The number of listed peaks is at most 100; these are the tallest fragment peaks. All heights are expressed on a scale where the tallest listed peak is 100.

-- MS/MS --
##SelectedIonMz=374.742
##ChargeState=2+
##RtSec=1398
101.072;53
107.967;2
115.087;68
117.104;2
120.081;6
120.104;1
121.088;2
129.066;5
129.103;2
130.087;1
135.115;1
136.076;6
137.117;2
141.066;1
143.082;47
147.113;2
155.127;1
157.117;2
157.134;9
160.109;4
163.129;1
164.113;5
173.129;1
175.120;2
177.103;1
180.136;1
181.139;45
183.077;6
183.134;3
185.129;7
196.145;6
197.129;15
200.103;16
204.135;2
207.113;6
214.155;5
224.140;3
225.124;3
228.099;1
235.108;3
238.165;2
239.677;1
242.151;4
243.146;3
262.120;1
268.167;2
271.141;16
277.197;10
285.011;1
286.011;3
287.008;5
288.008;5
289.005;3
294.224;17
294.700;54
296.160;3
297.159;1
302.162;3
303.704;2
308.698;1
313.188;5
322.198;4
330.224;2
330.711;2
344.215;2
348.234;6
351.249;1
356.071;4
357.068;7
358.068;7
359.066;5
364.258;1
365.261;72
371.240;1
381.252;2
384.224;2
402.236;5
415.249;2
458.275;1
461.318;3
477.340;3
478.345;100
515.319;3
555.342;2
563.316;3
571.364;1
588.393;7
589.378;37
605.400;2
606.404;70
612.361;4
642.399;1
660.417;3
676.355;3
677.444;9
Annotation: y1 +R(+6) 181.139 | y2 +I 294.224 | y3 +A 365.261 | y4 +L 478.345 | y4^2 239.677 | y5 +Q 606.404 | y5^2 303.704 | y6 +A 677.444 | b2 +AA 143.082 | b3 +Q 271.141 | b4 +L 384.224 | y1-H2O 163.129 | y1-NH3 164.113 | y2-NH3 277.197 | y3-NH3 348.234 | y4-NH3 461.318 | y5-NH3 589.378 | y6-NH3 660.417 | y6-NH3^2 330.711 | a2 115.087 | a3 243.146 | int. LA-CO 157.134 | int. LA 185.129 | int. AQ 200.103 | int. QL-CO 214.155 | int. QL 242.151 | int. AQL 313.188 | immonium Q 101.072
Likeliest peptide: AAQLAIR(+6) (99%)
Chemical formula: C26[13C]6H59N11O9 | Theoretical neutral mass: 747.4699 Da | Share of listed intensity explained: 71% | Cleavages seen: 6 of 6 | Order taken from the database: none

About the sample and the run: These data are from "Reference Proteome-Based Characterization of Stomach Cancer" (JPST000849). Taxonomy: Homo sapiens. Gastric cancer cell lysates mixed with a heavy SILAC-labelled reference proteome, digested, peptides fractionated, and fractions analysed by LC-MS/MS on a Q Exactive. Sample conditions: strain: MKN-74; material: cells; health: stomach cancer; fraction: fraction 7. Proteins were subjected to digestion with trypsin. Precursors were fragmented using HCD; instrument: Q Exactive.